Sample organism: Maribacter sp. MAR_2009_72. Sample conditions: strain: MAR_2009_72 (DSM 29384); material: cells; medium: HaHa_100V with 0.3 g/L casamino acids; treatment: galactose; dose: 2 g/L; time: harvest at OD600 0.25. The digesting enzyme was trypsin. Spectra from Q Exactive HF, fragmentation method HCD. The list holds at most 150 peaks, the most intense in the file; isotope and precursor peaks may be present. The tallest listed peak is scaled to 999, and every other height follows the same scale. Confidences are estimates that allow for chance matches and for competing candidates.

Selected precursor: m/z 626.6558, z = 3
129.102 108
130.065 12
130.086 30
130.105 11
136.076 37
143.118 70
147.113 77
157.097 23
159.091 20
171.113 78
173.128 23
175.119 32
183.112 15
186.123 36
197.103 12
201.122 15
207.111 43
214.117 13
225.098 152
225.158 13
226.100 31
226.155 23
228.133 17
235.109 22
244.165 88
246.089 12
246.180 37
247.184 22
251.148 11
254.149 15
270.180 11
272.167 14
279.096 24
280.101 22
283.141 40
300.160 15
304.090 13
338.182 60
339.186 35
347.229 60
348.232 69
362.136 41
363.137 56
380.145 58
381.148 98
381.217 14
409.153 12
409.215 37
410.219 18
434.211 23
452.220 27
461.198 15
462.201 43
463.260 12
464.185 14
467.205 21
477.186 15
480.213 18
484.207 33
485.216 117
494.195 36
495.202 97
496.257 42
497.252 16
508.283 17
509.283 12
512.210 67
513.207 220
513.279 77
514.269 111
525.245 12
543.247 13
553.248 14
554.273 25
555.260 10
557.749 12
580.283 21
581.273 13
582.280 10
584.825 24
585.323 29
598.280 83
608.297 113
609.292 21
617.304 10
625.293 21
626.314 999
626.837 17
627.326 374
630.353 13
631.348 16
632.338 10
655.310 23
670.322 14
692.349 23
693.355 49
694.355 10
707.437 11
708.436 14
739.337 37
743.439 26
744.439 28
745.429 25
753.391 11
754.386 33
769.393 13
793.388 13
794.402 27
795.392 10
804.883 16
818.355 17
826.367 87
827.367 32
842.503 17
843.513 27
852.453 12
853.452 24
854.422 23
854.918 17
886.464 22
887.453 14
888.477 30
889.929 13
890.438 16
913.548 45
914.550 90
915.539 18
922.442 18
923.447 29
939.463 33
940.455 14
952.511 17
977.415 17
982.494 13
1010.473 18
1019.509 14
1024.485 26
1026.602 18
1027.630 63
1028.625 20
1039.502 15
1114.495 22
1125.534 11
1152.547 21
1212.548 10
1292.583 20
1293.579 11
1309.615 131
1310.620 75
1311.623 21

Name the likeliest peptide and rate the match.
VAVNGKPSWLSNESSFR
How sure: 99%

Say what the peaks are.
- 143.118: a2
- 159.091: imm W
- 171.113: b2
- 175.119: y1
- 270.180: b3
- 409.215: y3
- 410.219: y3 isotope
- 655.310: y11++
- 739.337: y6
- 804.883: y14++
- 826.367: y7
- 827.367: y7 isotope
- 854.422: y15++
- 854.918: y15++ isotope
- 1125.534: y9
- 1292.583: y11-NH3
- 1293.579: y11-NH3 isotope
- 1309.615: y11
- 1310.620: y11 isotope
- 1311.623: y11 2nd isotope

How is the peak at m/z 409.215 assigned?
m/z 409.215 is y3: the last 3 residues (SFR), charge 1+.

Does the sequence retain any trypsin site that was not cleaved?
No site was missed.

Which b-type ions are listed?
b2 and b3.